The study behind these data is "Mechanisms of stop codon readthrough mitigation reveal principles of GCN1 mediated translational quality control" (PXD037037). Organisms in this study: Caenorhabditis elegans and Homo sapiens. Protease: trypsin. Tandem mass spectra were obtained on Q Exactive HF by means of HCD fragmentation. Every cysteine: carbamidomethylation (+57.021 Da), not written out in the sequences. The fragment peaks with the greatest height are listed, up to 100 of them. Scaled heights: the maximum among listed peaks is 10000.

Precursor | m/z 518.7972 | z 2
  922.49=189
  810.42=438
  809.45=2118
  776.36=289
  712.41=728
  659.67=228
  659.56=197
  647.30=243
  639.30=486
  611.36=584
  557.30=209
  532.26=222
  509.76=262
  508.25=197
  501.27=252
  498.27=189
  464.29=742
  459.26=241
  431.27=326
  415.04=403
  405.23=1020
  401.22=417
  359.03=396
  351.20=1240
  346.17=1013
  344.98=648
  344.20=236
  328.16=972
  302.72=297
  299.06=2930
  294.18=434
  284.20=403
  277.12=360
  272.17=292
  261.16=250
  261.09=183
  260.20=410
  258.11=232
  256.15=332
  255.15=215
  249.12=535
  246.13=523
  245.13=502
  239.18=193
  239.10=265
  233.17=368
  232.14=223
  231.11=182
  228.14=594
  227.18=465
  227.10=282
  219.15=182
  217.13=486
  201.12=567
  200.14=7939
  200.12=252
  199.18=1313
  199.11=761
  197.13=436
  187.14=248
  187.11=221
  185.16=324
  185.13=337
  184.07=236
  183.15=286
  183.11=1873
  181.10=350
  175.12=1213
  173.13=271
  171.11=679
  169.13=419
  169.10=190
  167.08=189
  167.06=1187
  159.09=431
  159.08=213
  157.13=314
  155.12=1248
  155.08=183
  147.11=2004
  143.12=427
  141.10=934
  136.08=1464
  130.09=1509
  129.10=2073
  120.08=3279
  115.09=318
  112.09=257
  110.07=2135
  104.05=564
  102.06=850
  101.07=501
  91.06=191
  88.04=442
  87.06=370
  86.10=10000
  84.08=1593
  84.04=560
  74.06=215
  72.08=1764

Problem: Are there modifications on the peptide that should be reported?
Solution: No, none to report.

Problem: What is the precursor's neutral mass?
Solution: Mass (neutral) 1035.580 Da, computed as (m/z − 1.00728) × 2.

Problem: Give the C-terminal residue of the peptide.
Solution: K = lysine.

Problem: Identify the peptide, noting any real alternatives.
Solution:
  NIPTFIGFK (near certain, 99%)

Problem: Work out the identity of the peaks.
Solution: 147.11 y1+; 294.18 y2+; 351.20 y3+; 464.29 y4+; 611.36 y5+; 712.41 y6+; 809.45 y7+; 405.23 y7++; 228.14 b2+; 129.10 y1-H2O+; 130.09 y1-NH3+; 87.06 a1+; 200.14 a2+; 143.12 IG-CO internal; 171.11 IG internal; 181.10 PT-H2O internal; 199.11 PT internal; 231.11 TF-H2O internal; 233.17 FI-CO internal; 249.12 TF internal; 261.16 FI internal; 328.16 PTF-H2O internal; 346.17 PTF internal; 459.26 IPTF internal; 74.06 imm(T); 84.08 imm(K-NH3); 86.10 imm(L/I); 120.08 imm(F)
Likely interfering peptide: ILGLMFEGR/2 at m/z 518.29, with 175.12 y1+; 227.18 b2+; 232.14 y2+; 284.20 b3+; 508.25 y4+; 639.30 y5+; 922.49 y8+